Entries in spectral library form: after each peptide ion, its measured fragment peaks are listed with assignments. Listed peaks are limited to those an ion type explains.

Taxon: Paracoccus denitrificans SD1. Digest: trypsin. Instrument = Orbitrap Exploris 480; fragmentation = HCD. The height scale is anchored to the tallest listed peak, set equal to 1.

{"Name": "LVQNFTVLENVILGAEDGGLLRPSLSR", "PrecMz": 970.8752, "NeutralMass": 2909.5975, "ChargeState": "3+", "peaks": {"213.160": [0.14, "b2"],"228.134": [0.04, "int(VQ)"],"243.109": [0.16, "int(QN)"],"341.218": [0.15, "b3"],"390.177": [0.08, "int(QNF)"],"455.261": [0.08, "b4"],"528.320": [0.17, "y10(2+)"],"559.319": [0.03, "y5"],"574.336": [0.03, "a5"],"602.333": [0.14, "b5"],"685.363": [0.02, "b6-18"],"685.876": [0.03, "y13(2+)"],"686.354": [0.11, "b6-17"],"714.386": [0.14, "y14(2+)"],"770.926": [0.08, "y15(2+)"],"827.471": [0.25, "y16(2+)"],"877.005": [0.10, "y17(2+)"],"934.024": [0.30, "y18(2+)"],"989.532": [0.03, "y19-18(2+)"],"990.047": [0.02, "y19-17(2+)"],"998.546": [0.48, "y19(2+)"],"1046.569": [0.03, "y20-17(2+)"],"1055.088": [0.98, "y20(2+)"],"1104.621": [0.55, "y21(2+)"],"1146.144": [0.03, "y22-18(2+)"],"1155.145": [1.00, "y22(2+)"],"1228.684": [0.38, "y23(2+)"],"1277.187": [0.07, "y24-17(2+)"],"1277.678": [0.16, "y24-17(2+) iso1"],"1285.709": [0.49, "y24(2+)"],"1340.723": [0.02, "y25-18(2+)"],"1341.216": [0.13, "y25-17(2+)"],"1341.717": [0.27, "y25-17(2+) iso1"],"1349.733": [0.16, "y25(2+)"],"1350.233": [0.32, "y25(2+) iso1"]}}
Estimated probability: 99%